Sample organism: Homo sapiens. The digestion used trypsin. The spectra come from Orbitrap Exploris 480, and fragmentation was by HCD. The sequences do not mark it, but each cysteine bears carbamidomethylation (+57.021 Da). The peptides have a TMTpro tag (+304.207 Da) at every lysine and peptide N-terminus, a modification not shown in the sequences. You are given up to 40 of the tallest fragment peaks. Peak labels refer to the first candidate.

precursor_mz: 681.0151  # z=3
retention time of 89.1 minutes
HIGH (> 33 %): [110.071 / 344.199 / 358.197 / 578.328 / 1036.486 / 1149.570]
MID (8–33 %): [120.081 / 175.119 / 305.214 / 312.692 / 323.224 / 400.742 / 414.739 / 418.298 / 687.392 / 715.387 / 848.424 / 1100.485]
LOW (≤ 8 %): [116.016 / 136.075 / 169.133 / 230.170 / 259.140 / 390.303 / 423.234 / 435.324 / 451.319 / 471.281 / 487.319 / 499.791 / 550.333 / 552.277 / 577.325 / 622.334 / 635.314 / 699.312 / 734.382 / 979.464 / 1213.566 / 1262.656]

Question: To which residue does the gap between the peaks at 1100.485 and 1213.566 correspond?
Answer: The gap is 113.081, which matches leucine or isoleucine (L/I), residue mass 113.084.

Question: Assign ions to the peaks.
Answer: 110.071 imm H | 120.081 imm F | 175.119 y(1) | 259.140 y(2)-NH3 | 305.214 intact tag | 358.197 b(3)(2+) | 390.303 a(1) | 414.739 b(4)(2+) | 418.298 b(1) | 423.234 y(3) | 471.281 b(5)(2+) | 499.791 b(6)(2+) | 550.333 a(2) | 552.277 y(4) | 578.328 b(2) | 622.334 b(8)(2+) | 635.314 y(5)-CH4SO | 687.392 a(3) | 699.312 y(5) | 715.387 b(3) | 734.382 y(6)-CH4SO | 848.424 y(7)-CH4SO | 979.464 y(8)-CH4SO | 1036.486 y(9)-CH4SO | 1100.485 y(9) | 1149.570 y(10)-CH4SO | 1213.566 y(10) | 1262.656 y(11)-CH4SO

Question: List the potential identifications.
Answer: LCHLLGMNVM(+15.99)EFTR [very high, 99%]

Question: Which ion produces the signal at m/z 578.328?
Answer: That peak, m/z 578.328, is b(2): the first 2 residues (LC), charge 1+.

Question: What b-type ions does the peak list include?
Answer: b1, b2, b3, b4, b5, b6 and b8.